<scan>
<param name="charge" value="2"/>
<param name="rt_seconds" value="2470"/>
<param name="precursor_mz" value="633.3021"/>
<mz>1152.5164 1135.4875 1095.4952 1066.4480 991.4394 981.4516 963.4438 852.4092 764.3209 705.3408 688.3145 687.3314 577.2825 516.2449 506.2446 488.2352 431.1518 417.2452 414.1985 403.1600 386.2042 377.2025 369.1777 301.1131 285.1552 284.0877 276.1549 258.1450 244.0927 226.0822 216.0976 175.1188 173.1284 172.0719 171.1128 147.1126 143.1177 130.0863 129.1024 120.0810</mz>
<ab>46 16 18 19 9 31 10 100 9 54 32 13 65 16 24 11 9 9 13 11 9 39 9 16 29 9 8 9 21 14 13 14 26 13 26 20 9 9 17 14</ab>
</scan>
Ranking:
1. LGNEFQAETEK (confidence 0.99)
Mass error: -3.1 ppm
Backbone bonds with an ion: 10 of 10
Protein match: Putative lipoprotein (PBR_1047, D8DSW6)
Position in protein: 126-136
Neutral mass: 1264.590 Da
Order taken from the database: none
Labelled peaks: 120.08 -> immonium F, 129.10 -> y(1)-H2O, 130.09 -> y(1)-NH3, 143.12 -> a(2), 147.11 -> y(1), 171.11 -> b(2), 172.07 -> int. GN, 216.10 -> int. NE-CO, 226.08 -> int. NE-H2O, 244.09 -> int. NE, 258.15 -> y(2)-H2O, 276.15 -> y(2), 285.16 -> b(3), 301.11 -> int. GNE, 377.20 -> y(3), 386.20 -> a(4), 414.20 -> b(4), 488.24 -> y(4)-H2O, 506.24 -> y(4), 577.28 -> y(5), 687.33 -> y(6)-H2O, 688.31 -> y(6)-NH3, 705.34 -> y(6), 852.41 -> y(7), 963.44 -> y(8)-H2O, 981.45 -> y(8), 1095.50 -> y(9), 1135.49 -> y(10)-NH3, 1152.52 -> y(10)

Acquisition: Origin (species): Segatella baroniae B14. Sample details: strain: B14; material: cells; medium: M2-B. The enzyme used for digestion was trypsin. Spectra were recorded on Q Exactive HF using HCD fragmentation.